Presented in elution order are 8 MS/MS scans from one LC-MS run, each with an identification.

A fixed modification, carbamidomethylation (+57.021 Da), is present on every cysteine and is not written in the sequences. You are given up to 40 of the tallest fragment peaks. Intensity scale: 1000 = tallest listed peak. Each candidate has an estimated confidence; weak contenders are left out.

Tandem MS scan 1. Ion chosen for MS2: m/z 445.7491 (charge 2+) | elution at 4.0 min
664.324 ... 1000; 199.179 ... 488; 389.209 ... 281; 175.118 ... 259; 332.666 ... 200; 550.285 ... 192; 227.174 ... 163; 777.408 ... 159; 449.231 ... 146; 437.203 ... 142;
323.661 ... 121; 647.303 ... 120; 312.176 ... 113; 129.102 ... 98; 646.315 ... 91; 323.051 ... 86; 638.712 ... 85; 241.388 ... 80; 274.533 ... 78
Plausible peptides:
1) LLNTHHR (confidence 0.99)
Chemical formula: C38H63N15O10; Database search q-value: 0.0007
Fragment annotation: 664.324: y5; 199.179: a2; 389.209: y6^2; 175.118: y1; 332.666: y5^2; 550.285: y4; 227.174: b2; 777.408: y6; 449.231: y3; 323.661: y5-H2O^2; 647.303: y5-NH3; 312.176: y2; 646.315: y5-H2O

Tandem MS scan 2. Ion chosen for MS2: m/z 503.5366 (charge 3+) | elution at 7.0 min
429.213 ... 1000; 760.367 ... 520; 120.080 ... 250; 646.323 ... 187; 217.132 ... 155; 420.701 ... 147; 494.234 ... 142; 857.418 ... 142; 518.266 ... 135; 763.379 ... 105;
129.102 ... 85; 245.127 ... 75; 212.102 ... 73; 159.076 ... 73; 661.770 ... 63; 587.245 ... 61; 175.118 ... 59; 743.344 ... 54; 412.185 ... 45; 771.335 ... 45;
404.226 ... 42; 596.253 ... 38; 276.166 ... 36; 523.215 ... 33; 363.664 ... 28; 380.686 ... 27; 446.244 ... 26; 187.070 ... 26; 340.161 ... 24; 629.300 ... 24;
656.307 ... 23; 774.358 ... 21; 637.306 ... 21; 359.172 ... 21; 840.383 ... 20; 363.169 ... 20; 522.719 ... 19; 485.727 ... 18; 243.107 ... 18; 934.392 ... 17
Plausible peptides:
1) DAMEQCHNYNAR (confidence 0.90)
Chemical formula: C59H89N21O22S2; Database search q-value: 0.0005
Fragment annotation: 159.076: a2; 661.770: y10^2; 587.245: y9-H2O^2; 175.118: y1; 596.253: y9^2; 523.215: y8-NH3^2; 187.070: b2; 774.358: y6; 637.306: y5; 934.392: y7
Likely co-fragmented peptide: FPNQNQTR (2+, m/z 502.75): 245.127: b2; 276.166: y2; 359.172: b3; 404.226: y3; 518.266: y4; 646.323: y5; 760.367: y6; 857.418: y7

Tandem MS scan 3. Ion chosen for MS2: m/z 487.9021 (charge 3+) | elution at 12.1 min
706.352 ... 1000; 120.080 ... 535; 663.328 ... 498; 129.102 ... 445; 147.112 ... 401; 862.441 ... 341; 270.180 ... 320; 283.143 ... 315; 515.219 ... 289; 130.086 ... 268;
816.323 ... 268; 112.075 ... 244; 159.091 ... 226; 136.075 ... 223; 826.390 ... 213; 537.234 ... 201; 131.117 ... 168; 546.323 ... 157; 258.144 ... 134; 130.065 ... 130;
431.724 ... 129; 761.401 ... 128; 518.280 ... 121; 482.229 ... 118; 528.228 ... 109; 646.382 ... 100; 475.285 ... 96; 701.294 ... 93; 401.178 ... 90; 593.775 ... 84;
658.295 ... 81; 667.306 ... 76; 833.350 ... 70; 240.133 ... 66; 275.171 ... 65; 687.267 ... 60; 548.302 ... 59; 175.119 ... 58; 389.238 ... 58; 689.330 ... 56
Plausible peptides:
1) RDENWDKEIEK (confidence 0.99)
Chemical formula: C62H96N18O23; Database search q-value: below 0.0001
Fragment annotation: 129.102: y1-H2O; 147.112: y1; 515.219: b4; 130.086: y1-NH3; 816.323: b6; 159.091: immonium W; 537.234: b8^2; 258.144: y2-H2O; 761.401: y6; 518.280: y4; 482.229: precursor-NH3^3; 528.228: b8-H2O^2; 701.294: b5; 401.178: b3; 593.775: b9^2; 658.295: b10^2; 389.238: y3

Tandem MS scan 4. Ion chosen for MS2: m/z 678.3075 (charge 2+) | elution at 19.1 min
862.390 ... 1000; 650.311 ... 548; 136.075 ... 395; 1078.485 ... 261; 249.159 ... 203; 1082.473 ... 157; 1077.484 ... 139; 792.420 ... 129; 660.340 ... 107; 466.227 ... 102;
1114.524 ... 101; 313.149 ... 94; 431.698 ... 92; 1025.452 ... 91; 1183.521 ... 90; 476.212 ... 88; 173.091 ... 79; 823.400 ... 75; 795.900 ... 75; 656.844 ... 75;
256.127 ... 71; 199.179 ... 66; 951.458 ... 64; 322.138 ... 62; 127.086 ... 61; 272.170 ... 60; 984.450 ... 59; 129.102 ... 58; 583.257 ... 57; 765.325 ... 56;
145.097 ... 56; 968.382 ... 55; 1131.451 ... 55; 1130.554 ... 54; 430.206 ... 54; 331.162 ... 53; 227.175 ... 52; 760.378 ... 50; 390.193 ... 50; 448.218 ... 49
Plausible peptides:
1) ATTGYPDPYGGEK (confidence 0.99)
Chemical formula: C60H86N14O22; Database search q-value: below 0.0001
Fragment annotation: 862.390: y8; 650.311: y6; 136.075: immonium Y; 1082.473: y10; 313.149: b4-H2O; 431.698: y8^2; 1025.452: y9; 1183.521: y11; 476.212: b5-H2O; 173.091: b2; 256.127: b3-H2O; 322.138: TGY internal; 129.102: y1-H2O; 583.257: y11-H2O^2; 145.097: a2; 331.162: b4; 390.193: y4

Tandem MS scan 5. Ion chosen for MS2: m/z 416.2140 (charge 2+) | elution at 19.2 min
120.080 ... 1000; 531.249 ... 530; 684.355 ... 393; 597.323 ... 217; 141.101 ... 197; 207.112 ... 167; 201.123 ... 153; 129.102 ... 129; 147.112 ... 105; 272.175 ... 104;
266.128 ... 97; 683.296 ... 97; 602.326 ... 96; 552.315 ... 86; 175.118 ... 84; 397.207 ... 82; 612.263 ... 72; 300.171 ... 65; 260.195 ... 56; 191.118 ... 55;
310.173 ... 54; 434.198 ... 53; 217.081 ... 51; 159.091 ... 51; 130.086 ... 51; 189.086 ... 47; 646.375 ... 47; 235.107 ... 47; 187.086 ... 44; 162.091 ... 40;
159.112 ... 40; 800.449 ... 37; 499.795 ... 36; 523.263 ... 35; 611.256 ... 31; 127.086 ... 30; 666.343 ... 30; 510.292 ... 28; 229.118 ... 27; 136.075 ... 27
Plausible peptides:
1) FSSLSYK (confidence 0.99)
Chemical formula: C39H58N8O12; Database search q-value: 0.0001
Fragment annotation: 120.080: immonium F; 684.355: y6; 597.323: y5; 207.112: a2; 201.123: SL internal; 129.102: y1-H2O; 147.112: y1; 397.207: y3; 310.173: y2; 130.086: y1-NH3; 235.107: b2; 666.343: y6-H2O; 510.292: y4; 136.075: immonium Y

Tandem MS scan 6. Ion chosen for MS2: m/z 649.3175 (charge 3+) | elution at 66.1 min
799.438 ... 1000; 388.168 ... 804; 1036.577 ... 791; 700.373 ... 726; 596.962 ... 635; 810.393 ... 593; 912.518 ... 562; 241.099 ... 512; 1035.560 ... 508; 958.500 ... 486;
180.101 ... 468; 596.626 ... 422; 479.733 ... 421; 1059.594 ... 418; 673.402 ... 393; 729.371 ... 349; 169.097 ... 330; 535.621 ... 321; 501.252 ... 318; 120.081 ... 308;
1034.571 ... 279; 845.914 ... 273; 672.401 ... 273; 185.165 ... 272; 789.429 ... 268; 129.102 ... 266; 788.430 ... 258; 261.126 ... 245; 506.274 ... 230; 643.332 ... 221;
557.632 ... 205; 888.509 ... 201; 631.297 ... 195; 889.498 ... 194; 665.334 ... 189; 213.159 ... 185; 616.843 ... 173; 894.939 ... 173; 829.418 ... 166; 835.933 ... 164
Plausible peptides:
1) ASPASSTSSLDLWHLSMR (confidence 0.90)
Chemical formula: C83H132N24O28S; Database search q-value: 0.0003
Fragment annotation: 596.962: y16^3 13C; 810.393: y14^2; 596.626: y16^3; 845.914: y15^2; 506.274: y4; 643.332: y5; 829.418: y6

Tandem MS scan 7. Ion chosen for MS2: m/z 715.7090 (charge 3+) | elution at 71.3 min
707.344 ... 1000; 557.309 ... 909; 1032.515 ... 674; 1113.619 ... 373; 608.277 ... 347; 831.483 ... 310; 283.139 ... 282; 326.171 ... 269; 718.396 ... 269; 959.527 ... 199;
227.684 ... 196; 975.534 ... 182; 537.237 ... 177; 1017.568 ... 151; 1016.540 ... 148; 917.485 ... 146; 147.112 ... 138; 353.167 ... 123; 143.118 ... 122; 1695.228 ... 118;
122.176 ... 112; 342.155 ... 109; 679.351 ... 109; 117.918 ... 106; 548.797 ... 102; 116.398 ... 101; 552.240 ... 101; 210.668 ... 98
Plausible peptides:
1) AVGGDHAVPLDPGQLETVLEK (confidence 0.90)
Chemical formula: C94H153N25O32; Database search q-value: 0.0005
Fragment annotation: 707.344: b8; 557.309: y10^2; 1032.515: b11; 1113.619: y10; 608.277: b7; 831.483: y7; 283.139: PGQ internal; 326.171: PLD internal; 718.396: y6; 959.527: y8; 537.237: b6; 917.485: b10; 147.112: y1; 143.118: a2; 679.351: a8; 548.797: y10-NH3^2

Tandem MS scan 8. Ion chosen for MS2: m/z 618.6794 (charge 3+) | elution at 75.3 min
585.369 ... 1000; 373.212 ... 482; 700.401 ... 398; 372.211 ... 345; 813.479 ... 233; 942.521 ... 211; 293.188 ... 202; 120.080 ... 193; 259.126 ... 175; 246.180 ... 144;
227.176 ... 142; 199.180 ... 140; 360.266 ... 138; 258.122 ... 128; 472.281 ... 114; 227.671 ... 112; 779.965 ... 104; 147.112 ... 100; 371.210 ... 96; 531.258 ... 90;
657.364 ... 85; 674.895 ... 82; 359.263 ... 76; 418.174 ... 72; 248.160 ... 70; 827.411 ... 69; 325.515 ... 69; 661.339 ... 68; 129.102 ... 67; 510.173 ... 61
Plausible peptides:
1) ILQSLSAAQELDPLTVR (confidence 0.90)
Chemical formula: C81H140N22O27; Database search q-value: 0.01
Fragment annotation: 585.369: y5; 700.401: y6; 813.479: y7; 942.521: y8; 293.188: y5^2; 227.176: b2; 199.180: a2

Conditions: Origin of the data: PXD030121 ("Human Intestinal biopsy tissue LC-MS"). Sample origin: Homo sapiens. Biopsy ground in liquid nitrogen, TCA/acetone precipitation, urea solubilisation, reduction/alkylation, trypsin digestion; EASY-nLC 1200 nanoflow LC, Orbitrap Exploris 480, label-free. Conditions of this sample: material: colon biopsy tissue; clinical group: severe ulcerative colitis; treatment: none (no infliximab history). Digest: trypsin. Peptides were fragmented with HCD and the spectra were recorded on Orbitrap Exploris 480.